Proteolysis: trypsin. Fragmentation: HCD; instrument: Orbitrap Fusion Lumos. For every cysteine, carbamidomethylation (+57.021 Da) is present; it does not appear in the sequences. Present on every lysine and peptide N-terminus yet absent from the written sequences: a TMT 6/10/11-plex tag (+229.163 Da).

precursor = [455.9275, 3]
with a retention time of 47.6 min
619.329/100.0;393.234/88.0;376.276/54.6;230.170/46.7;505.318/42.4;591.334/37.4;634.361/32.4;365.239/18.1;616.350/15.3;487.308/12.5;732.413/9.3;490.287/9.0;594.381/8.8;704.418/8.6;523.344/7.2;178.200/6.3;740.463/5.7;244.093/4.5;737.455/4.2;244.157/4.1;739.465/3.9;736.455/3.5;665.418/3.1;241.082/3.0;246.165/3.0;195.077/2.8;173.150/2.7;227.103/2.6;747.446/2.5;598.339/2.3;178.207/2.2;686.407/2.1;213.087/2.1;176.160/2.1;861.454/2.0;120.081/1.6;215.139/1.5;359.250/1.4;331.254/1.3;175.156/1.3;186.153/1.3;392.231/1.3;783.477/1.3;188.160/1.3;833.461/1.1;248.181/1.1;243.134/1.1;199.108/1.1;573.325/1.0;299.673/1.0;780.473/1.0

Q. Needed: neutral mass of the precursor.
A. Neutral mass: 1364.761 Da; formula: (m/z − 1.00728) × 3.

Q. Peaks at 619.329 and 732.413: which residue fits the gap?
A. The gap is 113.084, which matches leucine or isoleucine (L/I), residue mass 113.084.

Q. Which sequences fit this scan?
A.
1. YPEIEEK [99%]

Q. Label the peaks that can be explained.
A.
b3: 619.329
b1: 393.234
y1: 376.276
intact tag: 230.170
y2: 505.318
a3: 591.334
y3: 634.361
a1: 365.239
y3-18: 616.350
y2-18: 487.308
b4: 732.413
b2: 490.287
a4: 704.418
y2-18(2+): 244.157
int(PE): 227.103
y4: 747.446
b5: 861.454
int(EI-28): 215.139
y1-17: 359.250
a5: 833.461
int(EI): 243.134
int(PE-28): 199.108

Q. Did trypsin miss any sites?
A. Missed sites: 0.

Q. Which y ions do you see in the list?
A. y1, y2, y3 and y4.

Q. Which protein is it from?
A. Cytochrome P450 2E1 (Cyp2e1, Q05421), residues 318 to 324.

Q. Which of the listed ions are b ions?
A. b1, b2, b3, b4 and b5.